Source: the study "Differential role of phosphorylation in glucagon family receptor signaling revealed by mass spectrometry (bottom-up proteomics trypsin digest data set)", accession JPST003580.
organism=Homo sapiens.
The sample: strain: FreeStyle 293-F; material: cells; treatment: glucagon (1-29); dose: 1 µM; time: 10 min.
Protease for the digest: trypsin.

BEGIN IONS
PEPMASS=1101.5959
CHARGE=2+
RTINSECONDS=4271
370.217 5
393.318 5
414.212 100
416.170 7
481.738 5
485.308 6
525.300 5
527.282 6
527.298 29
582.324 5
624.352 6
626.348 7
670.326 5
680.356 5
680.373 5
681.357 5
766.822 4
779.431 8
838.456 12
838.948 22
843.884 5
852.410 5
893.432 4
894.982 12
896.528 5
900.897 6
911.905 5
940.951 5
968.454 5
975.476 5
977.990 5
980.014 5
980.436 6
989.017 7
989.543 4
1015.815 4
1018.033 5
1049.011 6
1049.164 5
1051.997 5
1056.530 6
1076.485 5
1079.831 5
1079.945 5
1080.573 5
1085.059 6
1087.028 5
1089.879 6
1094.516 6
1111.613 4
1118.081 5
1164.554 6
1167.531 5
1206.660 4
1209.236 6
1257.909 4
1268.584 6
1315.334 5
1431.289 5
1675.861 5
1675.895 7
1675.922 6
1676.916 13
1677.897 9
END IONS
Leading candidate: (+57.02)-AVWLPGSQTELAIVTADFVK
How sure: 0.40
Ions assigned: 680.356 y6, 779.431 y7, 1675.895 y16, 838.456 y16^2+, 894.982 y17^2+, 414.212 b3, 527.298 b4, 624.352 b5, 1676.916 b16-18, 1677.897 b16-17